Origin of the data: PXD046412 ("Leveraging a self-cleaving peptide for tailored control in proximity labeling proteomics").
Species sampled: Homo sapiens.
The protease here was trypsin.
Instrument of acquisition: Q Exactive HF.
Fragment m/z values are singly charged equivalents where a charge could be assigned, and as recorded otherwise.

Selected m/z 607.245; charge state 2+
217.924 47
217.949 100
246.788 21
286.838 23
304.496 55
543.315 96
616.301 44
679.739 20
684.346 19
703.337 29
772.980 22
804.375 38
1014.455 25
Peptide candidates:
1. M[+15.9949]DM[+15.9949]TSPEQSR (90%)
PTMs: oxidation on M1 and oxidation on M3
Chemical formula: C45H76N14O21S2
Explained intensity: 21%
Backbone bonds with an ion: 3 of 9
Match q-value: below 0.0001
From protein: Chromosome alignment-maintaining phosphoprotein 1 (CHAMP1, Q96JM3)
Residues: 671-680
Organism: Homo sapiens
Precursor neutral mass: 1212.475 Da
Peak identities: 616.301 = y5; 804.375 = y7; 703.337 = y6